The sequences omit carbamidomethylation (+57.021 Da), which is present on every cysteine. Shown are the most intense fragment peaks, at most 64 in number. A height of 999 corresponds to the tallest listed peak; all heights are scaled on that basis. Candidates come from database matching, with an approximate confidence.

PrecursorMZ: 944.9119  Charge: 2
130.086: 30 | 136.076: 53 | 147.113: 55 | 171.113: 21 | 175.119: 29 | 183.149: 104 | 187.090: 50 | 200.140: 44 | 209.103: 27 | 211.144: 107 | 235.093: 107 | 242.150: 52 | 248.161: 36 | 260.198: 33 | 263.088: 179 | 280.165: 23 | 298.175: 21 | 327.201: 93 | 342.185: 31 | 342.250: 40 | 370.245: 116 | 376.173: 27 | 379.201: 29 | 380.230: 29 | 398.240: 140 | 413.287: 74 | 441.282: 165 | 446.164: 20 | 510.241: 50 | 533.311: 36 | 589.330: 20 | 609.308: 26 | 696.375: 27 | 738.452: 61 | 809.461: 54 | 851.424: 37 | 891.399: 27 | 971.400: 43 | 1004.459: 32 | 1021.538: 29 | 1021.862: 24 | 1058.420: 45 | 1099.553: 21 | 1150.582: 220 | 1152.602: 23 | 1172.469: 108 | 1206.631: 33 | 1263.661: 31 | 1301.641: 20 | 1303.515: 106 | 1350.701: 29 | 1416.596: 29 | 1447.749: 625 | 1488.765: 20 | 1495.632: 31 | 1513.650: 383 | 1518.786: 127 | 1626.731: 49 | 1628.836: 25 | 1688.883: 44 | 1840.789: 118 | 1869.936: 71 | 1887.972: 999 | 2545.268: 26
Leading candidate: MMLPLMNSSCDVMMTK
Est. probability: 99%
Close rivals: none in contention
PTMs: only the fixed ones; Chemical formula: C76H133N19O24S6; Precursor error: -0.1 ppm; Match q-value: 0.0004; Observed mass: 1887.809 Da
Peak assignments:
m/z 147.11: y1
m/z 248.16: y2
m/z 379.20: y3
m/z 510.24: y4
m/z 609.31: y5
m/z 971.40: y8
m/z 1058.42: y9
m/z 1172.47: y10
m/z 1303.52: y11
m/z 1416.60: y12
m/z 1513.65: y13
m/z 1626.73: y14
m/z 263.09: b2
m/z 376.17: b3
m/z 130.09: y1-NH3
m/z 1495.63: y13-H2O
m/z 235.09: a2
m/z 342.19: int MLP

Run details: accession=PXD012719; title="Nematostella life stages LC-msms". The sample was prepared from Nematostella vectensis. Digestion was done with trypsin. MS/MS acquired on Q Exactive. Note that fragments of known charge are reported as if singly charged.